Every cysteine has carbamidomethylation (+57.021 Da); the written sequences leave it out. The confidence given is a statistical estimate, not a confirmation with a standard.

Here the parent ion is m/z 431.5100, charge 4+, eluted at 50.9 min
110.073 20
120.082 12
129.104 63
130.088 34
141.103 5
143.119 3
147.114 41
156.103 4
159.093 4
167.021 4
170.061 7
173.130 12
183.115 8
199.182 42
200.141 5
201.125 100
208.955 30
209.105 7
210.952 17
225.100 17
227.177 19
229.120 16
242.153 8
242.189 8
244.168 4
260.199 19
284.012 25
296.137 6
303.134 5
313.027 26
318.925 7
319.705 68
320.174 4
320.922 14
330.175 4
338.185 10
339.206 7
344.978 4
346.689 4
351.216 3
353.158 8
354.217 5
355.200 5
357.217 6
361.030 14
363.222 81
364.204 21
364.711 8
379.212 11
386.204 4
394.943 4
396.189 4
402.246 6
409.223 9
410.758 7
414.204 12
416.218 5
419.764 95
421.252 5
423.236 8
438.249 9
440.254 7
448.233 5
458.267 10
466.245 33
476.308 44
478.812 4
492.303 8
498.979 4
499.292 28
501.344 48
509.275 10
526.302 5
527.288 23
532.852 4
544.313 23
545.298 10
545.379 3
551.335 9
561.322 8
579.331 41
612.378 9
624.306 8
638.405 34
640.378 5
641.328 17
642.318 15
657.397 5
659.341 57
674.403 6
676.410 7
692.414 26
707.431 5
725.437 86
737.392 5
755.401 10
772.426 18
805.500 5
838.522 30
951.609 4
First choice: DLKTSNLLLSHAGILK
Confidence: 99%
Molecular formula: C77H135N21O23
Calculated mass: 1722.0040 Da
Observed mass: 1722.011 Da
Residues the ladder does not order: D1-L2, A12-I14
What each peak is:
m/z 147.114: y1
m/z 260.199: y2
m/z 501.344: y5
m/z 638.405: y6
m/z 319.705: y6 2+
m/z 725.437: y7
m/z 363.222: y7 2+
m/z 838.522: y8
m/z 419.764: y8 2+
m/z 951.609: y9
m/z 476.308: y9 2+
m/z 532.852: y10 2+
m/z 498.979: y14 3+
m/z 229.120: b2
m/z 357.217: b3
m/z 458.267: b4
m/z 545.298: b5
m/z 659.341: b6
m/z 330.175: b6 2+
m/z 772.426: b7
m/z 129.104: y1-H2O
m/z 130.088: y1-NH3
m/z 242.189: y2-H2O
m/z 707.431: y7-H2O
m/z 354.217: y7-H2O 2+
m/z 410.758: y8-H2O 2+
m/z 339.206: b3-H2O
m/z 440.254: b4-H2O
m/z 527.288: b5-H2O
m/z 641.328: b6-H2O
m/z 642.318: b6-NH3
m/z 755.401: b7-NH3
m/z 201.125: a2
m/z 199.182: int. LL-CO
m/z 209.105: int. HA
m/z 225.100: int. SH
m/z 227.177: int. LL
m/z 242.153: int. AGI
m/z 296.137: int. SHA
m/z 303.134: int. TSN
m/z 320.174: int. LSH-H2O
m/z 338.185: int. LSH
m/z 353.158: int. SHAG
m/z 379.212: int. HAGI
m/z 409.223: int. LSHA
m/z 416.218: int. TSNL
m/z 110.073: imm H

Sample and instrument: Taxonomy: Homo sapiens. Digestion of the proteins employed trypsin. Note that fragmentation was by HCD.